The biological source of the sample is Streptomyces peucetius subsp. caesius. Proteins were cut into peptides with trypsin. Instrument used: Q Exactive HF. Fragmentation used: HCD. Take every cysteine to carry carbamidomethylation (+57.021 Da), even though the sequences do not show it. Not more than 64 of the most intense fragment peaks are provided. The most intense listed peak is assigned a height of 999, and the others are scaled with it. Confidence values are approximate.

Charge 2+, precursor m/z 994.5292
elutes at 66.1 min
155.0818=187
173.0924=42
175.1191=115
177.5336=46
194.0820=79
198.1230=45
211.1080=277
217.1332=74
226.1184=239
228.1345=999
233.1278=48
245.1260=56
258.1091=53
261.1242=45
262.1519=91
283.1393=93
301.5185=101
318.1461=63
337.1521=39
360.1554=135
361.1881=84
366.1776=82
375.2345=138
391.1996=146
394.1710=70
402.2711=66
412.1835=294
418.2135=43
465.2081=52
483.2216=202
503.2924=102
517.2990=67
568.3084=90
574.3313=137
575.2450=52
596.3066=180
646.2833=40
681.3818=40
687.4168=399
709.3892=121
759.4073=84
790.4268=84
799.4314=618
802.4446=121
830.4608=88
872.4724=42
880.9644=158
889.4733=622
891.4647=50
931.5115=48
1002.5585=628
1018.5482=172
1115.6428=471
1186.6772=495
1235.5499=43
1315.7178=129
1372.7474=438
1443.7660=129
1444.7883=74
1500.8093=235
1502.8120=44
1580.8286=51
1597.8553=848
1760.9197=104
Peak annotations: y1 at 175.1191; y2 at 262.1519; y3 at 375.2345; y4 at 503.2924; y5 at 574.3313; y6 at 687.4168; y7 at 802.4446; y8 at 889.4733; y9 at 1002.5585; y10 at 1115.6428; y11 at 1186.6772; y12 at 1315.7178; y13 at 1372.7474; y14 at 1443.7660; y15 at 1500.8093; y16 at 1597.8553; y16^2+ at 799.4314; y17 at 1760.9197; y17^2+ at 880.9644; b2 at 228.1345; b3 at 391.1996; y2-NH3 at 245.1260; y16-NH3 at 1580.8286; y16-H2O^2+ at 790.4268; b2-NH3 at 211.1080; int PG at 155.0818; int PGA at 226.1184; int YP-CO at 233.1278; int AGE at 258.1091; int YP at 261.1242; int PGAG at 283.1393; int YPG at 318.1461; int PGAGE at 412.1835; int PGAGEA at 483.2216
Candidates:
* VQYPGAGEALLSDLAQLSR - very strong
Mods: none
Formula: C87H142N24O29
Monoisotopic mass: 1987.0375 Da
Precursor error: +3.2 ppm
Backbone bonds with an ion: 17 of 18
Protein match: AarF/ABC1/UbiB kinase family protein (OGH68_24275, A0ABY6IEI9)
Species: Streptomyces peucetius
Observed mass: 1987.044 Da